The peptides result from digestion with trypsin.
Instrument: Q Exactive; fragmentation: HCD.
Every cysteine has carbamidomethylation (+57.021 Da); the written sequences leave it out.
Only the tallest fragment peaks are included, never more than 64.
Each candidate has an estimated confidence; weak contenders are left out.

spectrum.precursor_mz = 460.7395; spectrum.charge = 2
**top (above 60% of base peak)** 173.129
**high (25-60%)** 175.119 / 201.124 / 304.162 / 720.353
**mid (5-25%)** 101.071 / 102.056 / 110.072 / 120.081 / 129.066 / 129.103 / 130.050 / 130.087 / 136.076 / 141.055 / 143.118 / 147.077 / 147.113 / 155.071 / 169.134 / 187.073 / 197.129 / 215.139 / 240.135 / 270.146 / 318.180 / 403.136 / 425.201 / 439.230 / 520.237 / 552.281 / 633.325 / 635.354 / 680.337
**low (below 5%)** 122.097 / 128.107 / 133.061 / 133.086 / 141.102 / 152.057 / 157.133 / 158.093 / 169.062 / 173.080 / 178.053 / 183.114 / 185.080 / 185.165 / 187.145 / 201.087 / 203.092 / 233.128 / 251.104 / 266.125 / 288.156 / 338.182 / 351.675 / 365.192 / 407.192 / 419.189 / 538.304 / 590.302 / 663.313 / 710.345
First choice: SLSITDER
Estimated probability: 99%
PTMs: none
Mass error: +3.7 ppm
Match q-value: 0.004
Residues whose order the peaks leave open: S1-L2
Ion assignments: 173.129 a2, 720.353 y6, 304.162 y2, 201.124 b2, 175.119 y1, 520.237 y4, 197.129 IT-H2O internal, 215.139 IT internal, 102.056 Imm-E, 633.325 y5, 270.146 b3-H2O, 187.145 IT-CO internal, 158.093 y1-NH3, 288.156 b3, 351.675 y6-H2O^2, 183.114 b2-H2O, 419.189 y3